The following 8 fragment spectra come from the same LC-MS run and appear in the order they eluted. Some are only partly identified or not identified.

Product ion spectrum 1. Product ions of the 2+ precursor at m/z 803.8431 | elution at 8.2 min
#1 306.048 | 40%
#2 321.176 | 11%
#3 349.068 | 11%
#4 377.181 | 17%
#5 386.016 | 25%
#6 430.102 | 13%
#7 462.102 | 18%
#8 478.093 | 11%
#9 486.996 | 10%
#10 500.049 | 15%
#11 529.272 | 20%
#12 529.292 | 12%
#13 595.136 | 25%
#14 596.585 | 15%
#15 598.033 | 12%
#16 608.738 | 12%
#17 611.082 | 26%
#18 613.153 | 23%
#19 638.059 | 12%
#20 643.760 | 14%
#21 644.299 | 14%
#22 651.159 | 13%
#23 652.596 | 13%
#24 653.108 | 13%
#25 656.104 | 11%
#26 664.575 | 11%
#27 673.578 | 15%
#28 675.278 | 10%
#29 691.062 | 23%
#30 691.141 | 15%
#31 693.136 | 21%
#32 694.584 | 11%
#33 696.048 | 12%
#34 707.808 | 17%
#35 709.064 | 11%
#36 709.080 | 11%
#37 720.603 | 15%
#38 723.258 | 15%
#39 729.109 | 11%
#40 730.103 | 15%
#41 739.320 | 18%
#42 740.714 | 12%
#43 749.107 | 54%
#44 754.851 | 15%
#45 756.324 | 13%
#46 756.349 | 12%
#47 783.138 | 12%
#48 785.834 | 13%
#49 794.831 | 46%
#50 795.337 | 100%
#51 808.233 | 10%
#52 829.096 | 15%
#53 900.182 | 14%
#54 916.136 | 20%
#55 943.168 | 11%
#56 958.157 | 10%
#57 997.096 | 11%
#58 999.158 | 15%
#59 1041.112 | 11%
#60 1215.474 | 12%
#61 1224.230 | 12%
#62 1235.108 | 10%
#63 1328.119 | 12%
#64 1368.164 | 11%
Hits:
1. EKRDDGY[Phospho]EAAASSK [good]
Theoretical neutral mass: 1605.6672 Da
Mass error: +2.8 ppm
Share of listed intensity explained: 25%
Fragment ions: y3 (321.176), int(GY[Phospho]E) (430.102), b4 (529.272), b11^2 (643.760), b5 (644.299), y12^2 (675.278), y13^2 (739.320), prec-98^2 (754.851), prec-18^2 (794.831), prec-17^2 (795.337), b10 (1215.474)

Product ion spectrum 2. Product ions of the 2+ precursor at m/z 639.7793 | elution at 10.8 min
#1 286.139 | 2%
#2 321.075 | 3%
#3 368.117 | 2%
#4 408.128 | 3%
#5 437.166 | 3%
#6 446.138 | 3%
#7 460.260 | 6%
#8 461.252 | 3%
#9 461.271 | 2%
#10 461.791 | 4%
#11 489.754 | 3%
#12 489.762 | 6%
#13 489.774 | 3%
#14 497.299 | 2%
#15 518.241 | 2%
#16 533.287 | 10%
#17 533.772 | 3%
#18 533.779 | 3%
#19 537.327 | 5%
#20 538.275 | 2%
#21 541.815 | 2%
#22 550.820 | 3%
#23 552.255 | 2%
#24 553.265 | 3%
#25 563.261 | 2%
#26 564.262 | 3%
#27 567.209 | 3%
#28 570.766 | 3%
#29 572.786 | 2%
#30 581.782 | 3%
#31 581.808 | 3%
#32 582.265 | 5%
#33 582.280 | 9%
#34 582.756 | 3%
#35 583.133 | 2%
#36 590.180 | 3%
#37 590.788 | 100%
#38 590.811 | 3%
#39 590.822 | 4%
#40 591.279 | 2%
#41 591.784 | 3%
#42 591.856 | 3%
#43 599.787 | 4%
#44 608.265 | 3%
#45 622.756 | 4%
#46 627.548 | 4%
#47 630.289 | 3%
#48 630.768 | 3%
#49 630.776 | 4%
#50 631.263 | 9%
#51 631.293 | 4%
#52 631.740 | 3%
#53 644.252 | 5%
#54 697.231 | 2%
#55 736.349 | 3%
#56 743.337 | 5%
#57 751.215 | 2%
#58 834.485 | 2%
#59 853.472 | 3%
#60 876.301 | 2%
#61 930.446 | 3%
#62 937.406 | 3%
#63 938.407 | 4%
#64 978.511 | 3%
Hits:
1. DSGSDLS[Phospho]HRPK [tentative]
2. DSGS[Phospho]DLSHRPK [tentative]
Localization is not certain.
Fragment ions under the best match: y8-98^2 (461.252), y9-98^2 (489.762), y4 (537.327), y10^2 (582.265), prec-98^2 (590.788), prec-18^2 (630.776), prec-17^2 (631.263), b7-98 (644.252), b9-98 (937.406), y9-98 (978.511)

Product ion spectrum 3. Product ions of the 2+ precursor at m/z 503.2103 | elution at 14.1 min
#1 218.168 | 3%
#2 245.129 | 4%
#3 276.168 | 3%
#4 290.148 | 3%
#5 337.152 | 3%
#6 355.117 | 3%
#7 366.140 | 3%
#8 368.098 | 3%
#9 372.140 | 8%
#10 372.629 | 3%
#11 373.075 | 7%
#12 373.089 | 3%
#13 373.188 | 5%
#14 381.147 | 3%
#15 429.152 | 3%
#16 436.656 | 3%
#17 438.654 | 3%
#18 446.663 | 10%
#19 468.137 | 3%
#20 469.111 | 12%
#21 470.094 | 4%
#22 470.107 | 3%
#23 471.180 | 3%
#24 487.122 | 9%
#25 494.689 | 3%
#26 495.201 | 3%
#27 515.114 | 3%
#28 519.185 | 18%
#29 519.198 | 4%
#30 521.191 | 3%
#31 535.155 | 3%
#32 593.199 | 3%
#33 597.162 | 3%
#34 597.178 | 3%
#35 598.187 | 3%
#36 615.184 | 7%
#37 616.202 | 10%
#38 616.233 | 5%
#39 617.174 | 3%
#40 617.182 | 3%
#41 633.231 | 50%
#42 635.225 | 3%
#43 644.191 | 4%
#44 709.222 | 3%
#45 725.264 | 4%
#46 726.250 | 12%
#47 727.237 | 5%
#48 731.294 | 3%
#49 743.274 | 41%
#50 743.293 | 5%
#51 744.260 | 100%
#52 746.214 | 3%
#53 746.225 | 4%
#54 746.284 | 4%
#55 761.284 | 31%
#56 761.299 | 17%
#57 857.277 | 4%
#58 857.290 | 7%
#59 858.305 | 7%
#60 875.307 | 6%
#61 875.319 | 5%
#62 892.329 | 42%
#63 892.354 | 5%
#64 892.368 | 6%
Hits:
1. LMQNY[Phospho]EK [good]
Theoretical neutral mass: 1004.4038 Da
Mass error: +2.2 ppm
Share of listed intensity explained: 66%
Fragment ions: b2 (245.129), y5-18^2 (372.140), y5-17^2 (372.629), b3 (373.188), y5^2 (381.147), y6^2 (446.663), int(NY[Phospho]E-18) (469.111), int(NY[Phospho]E) (487.122), prec-17^2 (494.689), y3 (519.185), int(QNY[Phospho]E) (615.184), y4-17 (616.202), int(MQNY[Phospho]) (617.182), y4 (633.231), y5-18 (743.274), y5-17 (744.260), y5 (761.284), y6-17 (875.307), y6 (892.329)

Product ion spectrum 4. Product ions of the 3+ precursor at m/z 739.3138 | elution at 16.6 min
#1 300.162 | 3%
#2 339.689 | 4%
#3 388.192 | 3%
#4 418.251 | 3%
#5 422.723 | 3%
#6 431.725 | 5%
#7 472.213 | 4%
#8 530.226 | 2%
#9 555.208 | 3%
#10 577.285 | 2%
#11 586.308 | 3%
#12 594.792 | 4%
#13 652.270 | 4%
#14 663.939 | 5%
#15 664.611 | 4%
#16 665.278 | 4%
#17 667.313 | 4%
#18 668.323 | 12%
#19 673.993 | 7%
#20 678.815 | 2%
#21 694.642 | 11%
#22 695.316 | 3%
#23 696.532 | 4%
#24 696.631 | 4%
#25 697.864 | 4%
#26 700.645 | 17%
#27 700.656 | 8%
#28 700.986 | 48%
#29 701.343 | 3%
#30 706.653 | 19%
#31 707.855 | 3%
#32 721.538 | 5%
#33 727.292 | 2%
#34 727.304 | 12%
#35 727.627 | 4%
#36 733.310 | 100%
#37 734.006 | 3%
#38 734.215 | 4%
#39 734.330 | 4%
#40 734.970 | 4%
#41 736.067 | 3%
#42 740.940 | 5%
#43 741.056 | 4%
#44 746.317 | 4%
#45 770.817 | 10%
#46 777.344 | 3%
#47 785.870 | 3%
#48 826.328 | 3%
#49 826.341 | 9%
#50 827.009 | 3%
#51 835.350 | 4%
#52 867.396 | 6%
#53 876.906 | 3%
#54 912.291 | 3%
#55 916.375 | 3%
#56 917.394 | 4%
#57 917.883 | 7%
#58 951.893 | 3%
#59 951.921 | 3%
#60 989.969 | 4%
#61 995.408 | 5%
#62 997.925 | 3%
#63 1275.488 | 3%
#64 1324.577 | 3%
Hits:
1. EPSAYQSSTRS[Phospho]PS[Phospho]PYSRR [good]
Theoretical neutral mass: 2214.9096 Da
Mass error: +4.5 ppm
Share of listed intensity explained: 42%
Fragment ions: y5^2 (339.689), y3 (418.251), y7-98^2 (422.723), b5-18 (530.226), y8^2 (555.208), y16^3 (663.939), prec-98^3 (706.653), y11^2 (727.304), prec-18^3 (733.310), y12^2 (770.817), y13-17^2 (826.341), y14-98^2 (867.396), y14^2 (916.375), y15^2 (951.893), y16^2 (995.408)

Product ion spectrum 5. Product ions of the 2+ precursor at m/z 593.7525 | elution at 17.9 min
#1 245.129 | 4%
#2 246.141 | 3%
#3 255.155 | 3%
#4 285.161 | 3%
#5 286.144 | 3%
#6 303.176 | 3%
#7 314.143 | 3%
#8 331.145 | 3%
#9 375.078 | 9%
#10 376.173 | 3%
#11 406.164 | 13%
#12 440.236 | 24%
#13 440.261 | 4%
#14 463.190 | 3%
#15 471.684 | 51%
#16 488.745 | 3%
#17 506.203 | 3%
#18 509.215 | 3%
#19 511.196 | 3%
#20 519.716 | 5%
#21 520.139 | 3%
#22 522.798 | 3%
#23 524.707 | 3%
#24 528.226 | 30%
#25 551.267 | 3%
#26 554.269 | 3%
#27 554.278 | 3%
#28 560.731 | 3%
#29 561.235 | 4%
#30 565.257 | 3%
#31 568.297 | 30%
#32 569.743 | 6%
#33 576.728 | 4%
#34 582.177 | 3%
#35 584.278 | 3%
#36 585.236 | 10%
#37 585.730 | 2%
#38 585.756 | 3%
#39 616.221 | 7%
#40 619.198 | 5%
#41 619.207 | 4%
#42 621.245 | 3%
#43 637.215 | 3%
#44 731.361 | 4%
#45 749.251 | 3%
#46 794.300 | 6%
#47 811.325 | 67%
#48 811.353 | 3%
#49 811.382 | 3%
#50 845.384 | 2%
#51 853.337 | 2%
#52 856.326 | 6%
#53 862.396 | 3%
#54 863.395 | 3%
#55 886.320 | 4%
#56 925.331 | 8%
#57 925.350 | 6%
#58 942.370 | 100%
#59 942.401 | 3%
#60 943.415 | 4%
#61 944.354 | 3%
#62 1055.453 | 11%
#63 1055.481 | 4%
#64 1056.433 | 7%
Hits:
1. MLMY[Phospho]QHQR [firm]
Theoretical neutral mass: 1185.4824 Da
Mass error: +6.7 ppm
Share of listed intensity explained: 73%
Fragment ions: b2 (245.129), y2 (303.176), int(MY[Phospho]) (375.078), b3 (376.173), y5^2 (406.164), y3 (440.236), y6^2 (471.684), y7-17^2 (519.716), y7^2 (528.226), y4-17 (551.267), y4 (568.297), prec-17^2 (585.236), int(LMY[Phospho]Q) (616.221), b4 (619.198), int(Y[Phospho]QHQ) (637.215), y5-17 (794.300), y5 (811.325), y6-17 (925.331), y6 (942.370), y7 (1055.453)

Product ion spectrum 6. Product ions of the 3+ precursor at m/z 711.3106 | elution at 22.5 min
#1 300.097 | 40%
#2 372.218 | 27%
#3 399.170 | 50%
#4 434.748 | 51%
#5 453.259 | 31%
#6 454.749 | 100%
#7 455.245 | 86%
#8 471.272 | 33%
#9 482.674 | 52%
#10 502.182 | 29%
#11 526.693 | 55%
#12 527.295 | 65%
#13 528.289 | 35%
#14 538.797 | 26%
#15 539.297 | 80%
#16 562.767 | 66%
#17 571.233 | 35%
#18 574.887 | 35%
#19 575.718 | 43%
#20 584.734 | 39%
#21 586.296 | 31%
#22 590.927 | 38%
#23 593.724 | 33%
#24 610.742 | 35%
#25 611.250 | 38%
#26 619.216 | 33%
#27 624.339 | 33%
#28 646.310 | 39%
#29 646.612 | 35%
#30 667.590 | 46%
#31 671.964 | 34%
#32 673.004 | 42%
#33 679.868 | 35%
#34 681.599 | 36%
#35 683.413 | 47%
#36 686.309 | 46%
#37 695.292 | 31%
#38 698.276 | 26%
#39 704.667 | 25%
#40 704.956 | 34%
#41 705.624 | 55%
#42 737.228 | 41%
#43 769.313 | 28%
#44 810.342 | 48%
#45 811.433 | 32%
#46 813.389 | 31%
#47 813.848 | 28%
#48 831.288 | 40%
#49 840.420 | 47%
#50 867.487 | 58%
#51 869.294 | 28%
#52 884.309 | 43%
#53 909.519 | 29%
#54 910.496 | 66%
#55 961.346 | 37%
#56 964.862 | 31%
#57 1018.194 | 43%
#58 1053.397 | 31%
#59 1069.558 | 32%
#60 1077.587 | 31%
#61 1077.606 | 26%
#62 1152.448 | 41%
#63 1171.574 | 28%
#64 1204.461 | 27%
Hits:
1. KVSSS[Phospho]S[Phospho]PQSGC[Carbamidomethyl]PSPTIPAGK [speculative]
2. KVSS[Phospho]SS[Phospho]PQSGC[Carbamidomethyl]PSPTIPAGK [speculative]
3. KVS[Phospho]SSS[Phospho]PQSGC[Carbamidomethyl]PSPTIPAGK [speculative]
Localization is not certain.
Fragment ions under the best match: y4 (372.218), y12^2 (586.296), y7 (683.413), prec-17^3 (705.624), y9 (867.487), b8 (961.346), y12 (1171.574)

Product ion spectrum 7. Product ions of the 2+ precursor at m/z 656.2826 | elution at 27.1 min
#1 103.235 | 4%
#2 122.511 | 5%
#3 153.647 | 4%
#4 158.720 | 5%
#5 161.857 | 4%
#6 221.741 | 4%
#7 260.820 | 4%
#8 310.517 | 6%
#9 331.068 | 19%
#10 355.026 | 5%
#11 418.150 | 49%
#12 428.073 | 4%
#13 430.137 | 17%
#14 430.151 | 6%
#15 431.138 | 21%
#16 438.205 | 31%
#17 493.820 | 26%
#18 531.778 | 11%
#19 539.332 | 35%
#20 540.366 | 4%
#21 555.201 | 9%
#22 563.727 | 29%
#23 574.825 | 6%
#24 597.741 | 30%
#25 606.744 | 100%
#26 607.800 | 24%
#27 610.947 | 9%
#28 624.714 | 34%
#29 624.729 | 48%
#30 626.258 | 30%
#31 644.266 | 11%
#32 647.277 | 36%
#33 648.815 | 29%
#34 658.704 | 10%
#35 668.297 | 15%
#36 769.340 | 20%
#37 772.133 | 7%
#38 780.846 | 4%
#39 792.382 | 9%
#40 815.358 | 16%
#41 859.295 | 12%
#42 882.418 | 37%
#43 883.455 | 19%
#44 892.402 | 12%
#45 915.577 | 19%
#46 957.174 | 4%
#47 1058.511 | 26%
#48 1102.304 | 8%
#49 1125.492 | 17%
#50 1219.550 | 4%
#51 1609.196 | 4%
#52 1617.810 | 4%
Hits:
1. VSY[Phospho]LTIHY[Phospho]R [firm]
Theoretical neutral mass: 1310.5462 Da
Mass error: +3.4 ppm
Share of listed intensity explained: 39%
Fragment ions: y2 (418.150), b3 (430.137), y3 (555.201), y8-18^2 (597.741), y8^2 (606.744), b5-18 (626.258), b5 (644.266), prec-18^2 (647.277), y4 (668.297), y5 (769.340), y6 (882.418)

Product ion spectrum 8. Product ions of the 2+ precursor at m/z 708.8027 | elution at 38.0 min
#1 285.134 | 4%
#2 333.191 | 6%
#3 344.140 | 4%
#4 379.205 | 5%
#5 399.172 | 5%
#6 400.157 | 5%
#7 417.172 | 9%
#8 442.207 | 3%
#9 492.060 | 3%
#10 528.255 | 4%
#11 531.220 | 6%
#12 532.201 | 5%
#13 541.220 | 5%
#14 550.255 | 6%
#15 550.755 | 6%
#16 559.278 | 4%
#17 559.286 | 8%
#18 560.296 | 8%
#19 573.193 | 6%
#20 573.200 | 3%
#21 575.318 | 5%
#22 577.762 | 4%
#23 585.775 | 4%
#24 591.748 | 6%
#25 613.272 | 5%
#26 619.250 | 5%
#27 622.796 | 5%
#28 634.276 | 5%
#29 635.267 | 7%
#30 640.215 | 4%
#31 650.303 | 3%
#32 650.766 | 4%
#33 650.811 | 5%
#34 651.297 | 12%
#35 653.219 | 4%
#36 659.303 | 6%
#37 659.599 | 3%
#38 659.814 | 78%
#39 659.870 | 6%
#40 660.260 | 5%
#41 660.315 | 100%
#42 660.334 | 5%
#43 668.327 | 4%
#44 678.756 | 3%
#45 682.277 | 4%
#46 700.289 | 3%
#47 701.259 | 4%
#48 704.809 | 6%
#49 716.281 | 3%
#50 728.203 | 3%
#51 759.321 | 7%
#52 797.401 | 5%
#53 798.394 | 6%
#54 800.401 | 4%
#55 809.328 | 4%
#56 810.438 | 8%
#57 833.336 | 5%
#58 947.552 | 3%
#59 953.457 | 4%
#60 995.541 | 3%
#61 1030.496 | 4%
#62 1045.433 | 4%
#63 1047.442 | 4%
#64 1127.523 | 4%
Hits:
1. SFHFDPLSSGS[Phospho]R [speculative]
2. SFHFDPLS[Phospho]SGSR [speculative]
3. SFHFDPLSS[Phospho]GSR [speculative]
Localization is not certain.
Fragment ions under the best match: y5 (573.200), y10^2 (591.748), prec-98^2 (659.814), prec-98^2 13C (660.315), prec-17^2 (700.289), y8-98 (800.401), y9 (1045.433)

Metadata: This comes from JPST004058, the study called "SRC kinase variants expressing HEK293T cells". Source species: Homo sapiens. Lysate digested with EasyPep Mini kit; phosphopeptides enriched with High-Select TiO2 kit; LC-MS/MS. The sample: strain: HEK293T; material: cell lysate; extract: TiO2 phosphopeptide enrichment. The proteins had been digested by trypsin.